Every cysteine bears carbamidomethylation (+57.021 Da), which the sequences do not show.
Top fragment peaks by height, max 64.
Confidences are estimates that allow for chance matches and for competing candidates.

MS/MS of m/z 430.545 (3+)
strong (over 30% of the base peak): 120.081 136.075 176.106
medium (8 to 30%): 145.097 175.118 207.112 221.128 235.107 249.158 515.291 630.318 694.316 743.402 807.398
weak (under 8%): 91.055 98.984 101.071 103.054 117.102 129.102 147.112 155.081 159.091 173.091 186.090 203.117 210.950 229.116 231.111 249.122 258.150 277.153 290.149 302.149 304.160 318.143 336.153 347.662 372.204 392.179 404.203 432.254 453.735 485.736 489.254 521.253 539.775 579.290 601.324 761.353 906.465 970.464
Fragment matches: 120.081 -> Imm-F, 136.075 -> Imm-Y, 207.112 -> internal AY-CO, 221.128 -> a2, 630.318 -> y5-CH4SO, 743.402 -> y6-CH4SO, 694.316 -> y5, 145.097 -> internal TA-CO, 807.398 -> y6, 235.107 -> internal AY, 175.118 -> y1, 515.291 -> y4-CH4SO, 249.158 -> internal YL-CO, 906.465 -> y7-CH4SO, 173.091 -> internal TA, 579.290 -> y4, 485.736 -> y7(2+), 231.111 -> b2-H2O, 453.735 -> y7-CH4SO(2+), 372.204 -> y6-CH4SO(2+), 290.149 -> y4(2+), 404.203 -> y6(2+), 304.160 -> y2, 249.122 -> b2, 336.153 -> internal TAY, 970.464 -> y7, 258.150 -> y4-CH4SO(2+), 432.254 -> y3, 489.254 -> y8-CH4SO(2+), 521.253 -> y8(2+), 347.662 -> y5(2+), 302.149 -> b3-H2O, 277.153 -> internal YL, 155.081 -> internal TA-H2O, 392.179 -> internal YLD, 318.143 -> internal TAY-H2O, 229.116 -> internal LD
Interpretation: FTAYLDM[Oxidation]KER
Confidence in the match: firm, 99%
Elemental formula: C57H88N14O18S
Monoisotopic mass: 1288.6122 Da
Residues whose order the peaks leave open: F1-T2

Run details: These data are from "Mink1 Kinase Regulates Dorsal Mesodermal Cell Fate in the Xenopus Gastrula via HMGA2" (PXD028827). The analysed material came from Xenopus tropicalis. Experimental condition: material: whole embryo lysate, soluble fraction; genotype: mink1 crispant; treatment: Cas9 with mink1 sgRNA injection; time: stage 12. The experiment used LTQ Orbitrap Elite as its mass spectrometer.